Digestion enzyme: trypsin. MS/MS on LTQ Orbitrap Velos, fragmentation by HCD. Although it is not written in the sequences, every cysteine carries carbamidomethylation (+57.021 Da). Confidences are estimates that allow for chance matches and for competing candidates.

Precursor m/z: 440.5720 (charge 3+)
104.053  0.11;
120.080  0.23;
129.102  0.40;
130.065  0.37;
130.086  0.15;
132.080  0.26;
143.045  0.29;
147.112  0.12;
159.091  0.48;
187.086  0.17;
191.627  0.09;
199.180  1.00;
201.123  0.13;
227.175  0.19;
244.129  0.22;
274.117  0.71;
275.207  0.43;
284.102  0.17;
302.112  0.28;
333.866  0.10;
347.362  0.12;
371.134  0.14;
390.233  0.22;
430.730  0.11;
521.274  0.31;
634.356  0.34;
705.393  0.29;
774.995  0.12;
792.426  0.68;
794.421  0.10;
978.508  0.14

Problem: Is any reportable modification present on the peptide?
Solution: None.

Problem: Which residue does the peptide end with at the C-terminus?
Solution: Lysine, K.

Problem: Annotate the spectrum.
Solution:
199.180  a2
274.117  int(WS)
792.426  y7
159.091  W immonium
275.207  y2
129.102  y1-H2O
634.356  y5
521.274  y4
705.393  y6
302.112  int(DW)
244.129  int(DK)
390.233  y3
227.175  b2
130.086  y1-NH3
978.508  y8
147.112  y1
104.053  M immonium

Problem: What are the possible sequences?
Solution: LIDWSALMDKK, probability 99%

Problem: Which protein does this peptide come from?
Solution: Serine/threonine-protein kinase N2 (PKN2, Q16513), residues 918 to 928.

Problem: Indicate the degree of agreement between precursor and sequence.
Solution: -1.0 ppm, based on a calculated m/z of 440.5724.

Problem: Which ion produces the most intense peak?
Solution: That peak, m/z 199.180, is a2: the first 2 residues (LI), charge 1+, minus CO.